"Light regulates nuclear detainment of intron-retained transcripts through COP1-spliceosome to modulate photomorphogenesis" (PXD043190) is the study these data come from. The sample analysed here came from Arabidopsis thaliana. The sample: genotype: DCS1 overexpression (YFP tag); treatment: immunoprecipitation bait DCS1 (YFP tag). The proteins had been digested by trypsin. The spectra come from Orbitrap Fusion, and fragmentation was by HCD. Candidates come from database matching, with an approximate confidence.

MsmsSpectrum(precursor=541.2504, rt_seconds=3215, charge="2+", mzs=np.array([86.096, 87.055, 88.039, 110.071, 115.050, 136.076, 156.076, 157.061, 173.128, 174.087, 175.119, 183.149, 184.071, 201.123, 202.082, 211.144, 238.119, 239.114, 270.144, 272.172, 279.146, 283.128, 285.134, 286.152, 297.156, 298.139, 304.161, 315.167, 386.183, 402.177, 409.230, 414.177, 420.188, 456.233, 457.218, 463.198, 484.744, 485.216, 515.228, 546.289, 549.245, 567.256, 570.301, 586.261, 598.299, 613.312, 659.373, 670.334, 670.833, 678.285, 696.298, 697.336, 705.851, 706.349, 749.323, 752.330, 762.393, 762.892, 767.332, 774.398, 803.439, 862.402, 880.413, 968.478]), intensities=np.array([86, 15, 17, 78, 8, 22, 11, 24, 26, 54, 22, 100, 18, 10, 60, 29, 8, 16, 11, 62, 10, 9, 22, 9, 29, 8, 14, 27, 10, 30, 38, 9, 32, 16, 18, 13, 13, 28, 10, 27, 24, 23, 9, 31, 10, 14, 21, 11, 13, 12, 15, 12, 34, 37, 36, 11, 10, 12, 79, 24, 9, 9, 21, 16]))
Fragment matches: imm L/I 86.096; a(1)+ 87.055; imm H 110.071; imm Y 136.076; SI-CO internal 173.128; a(2)+ 174.087; b(2)-H2O+ 184.071; SI internal 201.123; b(2)+ 202.082; HT internal 239.114; y(2)+ 283.128; FH internal 285.134; b(3)-H2O+ 297.156; b(3)-NH3+ 298.139; b(3)+ 315.167; FHT internal 386.183; y(3)-H2O+ 402.177; EFH internal 414.177; y(3)+ 420.188; AEFH internal 485.216; EFHT internal 515.228; y(4)-H2O+ 549.245; y(4)+ 567.256; y(5)-H2O+ 678.285; y(5)+ 696.298; y(6)-H2O+ 749.323; y(6)+ 767.332; y(7)-H2O+ 862.402; y(7)+ 880.413
Call: NSIAEFHTY, 0.99
Modifications: none; Molecular formula: C49H68N12O16; Theoretical neutral mass: 1080.4876 Da; Error: -1.3 ppm; Bond coverage: 6 of 8; Observed mass: 1080.486 Da; Cleavage: one end was not made by the enzyme